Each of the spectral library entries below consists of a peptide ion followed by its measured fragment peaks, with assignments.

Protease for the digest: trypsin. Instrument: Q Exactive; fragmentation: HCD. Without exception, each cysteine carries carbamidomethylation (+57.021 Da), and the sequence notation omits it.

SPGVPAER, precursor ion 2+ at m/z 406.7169
70.066 63 imm. P
72.082 41 imm. V
74.061 11
84.045 16 imm. E-H2O
84.082 37
86.097 76
87.056 8
88.040 11
96.773 18
101.071 8
102.055 44 imm. E
110.072 23
120.081 21
129.102 38
130.087 11
141.102 22
147.113 16
155.082 17 internal PG
157.097 32 a2
157.133 13
175.119 37 y1
185.092 19 b2
185.128 9
200.056 9
215.138 8
217.082 31
224.103 8 b3-H2O
234.123 8
242.114 46 b3
256.633 23
272.175 7
313.188 27
349.673 12
363.200 20 y7²⁺
375.199 14 y3
472.251 100 y4
512.258 22
567.297 21
569.240 11
628.341 28 y6
Chance of being right: 99%

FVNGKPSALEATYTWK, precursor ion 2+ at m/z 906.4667
129.102 27 y1-H2O
136.076 6 imm. Y
159.092 8 imm. W
169.097 6
175.119 11
186.124 8 internal GK
219.149 17 a2
247.144 13 b2
282.156 8
283.139 23
300.166 19 internal NGK
327.202 9
333.192 9 y2
361.187 14 b3
375.202 5
400.232 8
418.208 10 b4
434.240 10 y3
528.296 6 b5-H2O
529.277 11 b5-NH3
546.304 11 b5
597.305 6 y4
698.358 6 y5
716.308 7
725.310 7
735.408 8
746.818 5
747.324 10
769.390 5 y6
783.405 11 y14²⁺
841.479 26
842.480 26
852.885 6
897.961 10 precursor-NH3²⁺
898.445 9
1266.636 100 y11
1300.697 5
1301.718 5
1451.751 5 y13
1479.731 6
Chance of being right: 99%